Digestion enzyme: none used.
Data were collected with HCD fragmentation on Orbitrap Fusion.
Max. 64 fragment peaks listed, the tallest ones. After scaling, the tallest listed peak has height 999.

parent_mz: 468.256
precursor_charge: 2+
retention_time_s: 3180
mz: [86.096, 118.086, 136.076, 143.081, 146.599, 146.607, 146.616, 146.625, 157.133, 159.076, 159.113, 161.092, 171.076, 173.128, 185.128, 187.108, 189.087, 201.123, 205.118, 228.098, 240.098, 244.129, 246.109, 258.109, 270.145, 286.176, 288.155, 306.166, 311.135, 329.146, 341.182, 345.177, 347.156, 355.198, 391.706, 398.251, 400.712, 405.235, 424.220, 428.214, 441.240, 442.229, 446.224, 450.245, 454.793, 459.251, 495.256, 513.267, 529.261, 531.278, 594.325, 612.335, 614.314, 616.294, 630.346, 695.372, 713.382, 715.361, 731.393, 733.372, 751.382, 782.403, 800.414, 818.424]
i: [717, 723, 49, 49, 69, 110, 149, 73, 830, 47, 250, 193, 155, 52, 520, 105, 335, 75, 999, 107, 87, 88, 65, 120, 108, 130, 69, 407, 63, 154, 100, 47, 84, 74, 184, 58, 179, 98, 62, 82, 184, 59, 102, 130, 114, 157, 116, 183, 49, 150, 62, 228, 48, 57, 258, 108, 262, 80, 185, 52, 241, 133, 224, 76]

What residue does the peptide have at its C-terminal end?
Valine [V].

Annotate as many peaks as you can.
{"118.086": "y1", "205.118": "y2", "306.166": "y3", "405.235": "y4", "751.382": "y8", "185.128": "b2", "286.176": "b3", "531.278": "b6", "630.346": "b7", "731.393": "b8", "818.424": "b9", "187.108": "y2-H2O", "288.155": "y3-H2O", "733.372": "y8-H2O", "355.198": "b4-H2O", "442.229": "b5-H2O", "513.267": "b6-H2O", "612.335": "b7-H2O", "713.382": "b8-H2O", "800.414": "b9-H2O", "157.133": "a2", "459.251": "prec-H2O 2+", "159.076": "int SA", "161.092": "int TS-CO", "171.076": "int TS-H2O", "173.128": "int VT-CO", "189.087": "int TS", "201.123": "int VT", "228.098": "int SSA-H2O", "246.109": "int SSA", "345.177": "int SSAV", "347.156": "int TSSA", "86.096": "immonium L/I"}

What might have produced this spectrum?
ALTSSAVTSV - 99%